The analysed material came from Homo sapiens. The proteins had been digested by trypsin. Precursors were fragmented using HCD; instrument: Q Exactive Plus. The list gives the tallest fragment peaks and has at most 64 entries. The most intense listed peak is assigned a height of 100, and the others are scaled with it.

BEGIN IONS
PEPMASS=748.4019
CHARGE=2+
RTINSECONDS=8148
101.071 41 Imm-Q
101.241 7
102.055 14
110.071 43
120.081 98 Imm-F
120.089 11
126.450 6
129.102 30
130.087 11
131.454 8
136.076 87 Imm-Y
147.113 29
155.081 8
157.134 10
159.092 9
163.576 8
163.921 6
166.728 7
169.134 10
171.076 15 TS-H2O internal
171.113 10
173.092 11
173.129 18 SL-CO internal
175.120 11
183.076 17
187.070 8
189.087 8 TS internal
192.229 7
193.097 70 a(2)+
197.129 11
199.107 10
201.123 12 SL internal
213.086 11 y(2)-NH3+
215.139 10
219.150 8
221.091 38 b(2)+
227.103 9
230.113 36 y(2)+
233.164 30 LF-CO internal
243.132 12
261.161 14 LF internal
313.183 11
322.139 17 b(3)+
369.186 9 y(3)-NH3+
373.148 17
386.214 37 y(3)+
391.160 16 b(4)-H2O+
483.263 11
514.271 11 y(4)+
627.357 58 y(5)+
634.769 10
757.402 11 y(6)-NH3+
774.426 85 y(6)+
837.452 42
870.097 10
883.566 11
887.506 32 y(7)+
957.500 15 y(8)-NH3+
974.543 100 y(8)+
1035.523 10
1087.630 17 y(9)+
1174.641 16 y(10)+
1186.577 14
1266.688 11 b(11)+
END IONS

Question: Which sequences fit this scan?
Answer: GYTSLSLFLQRPN
Assignment confidence: very high, 99%